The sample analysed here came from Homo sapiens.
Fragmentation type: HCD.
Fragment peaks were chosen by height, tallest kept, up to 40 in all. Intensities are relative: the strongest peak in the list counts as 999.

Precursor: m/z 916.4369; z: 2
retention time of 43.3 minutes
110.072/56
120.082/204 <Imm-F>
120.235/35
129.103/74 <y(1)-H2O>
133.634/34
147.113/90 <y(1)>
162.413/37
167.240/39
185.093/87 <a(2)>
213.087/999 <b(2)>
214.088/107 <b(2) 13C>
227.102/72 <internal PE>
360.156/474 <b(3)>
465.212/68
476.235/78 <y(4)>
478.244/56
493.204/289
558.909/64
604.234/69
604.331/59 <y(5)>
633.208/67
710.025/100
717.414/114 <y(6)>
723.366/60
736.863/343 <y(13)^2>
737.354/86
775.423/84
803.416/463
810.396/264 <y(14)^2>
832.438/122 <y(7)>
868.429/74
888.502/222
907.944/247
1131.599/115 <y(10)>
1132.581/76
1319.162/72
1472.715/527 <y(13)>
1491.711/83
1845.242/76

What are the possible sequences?
1. PDFPEDADIDLKDVDK	99%

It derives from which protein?
Peptidyl-prolyl cis-trans isomerase D (PPID, Q08752), residues 203 to 218.

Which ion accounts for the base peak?
At m/z 213.087: b(2), corresponding to the first 2 residues (PD), charge 1+.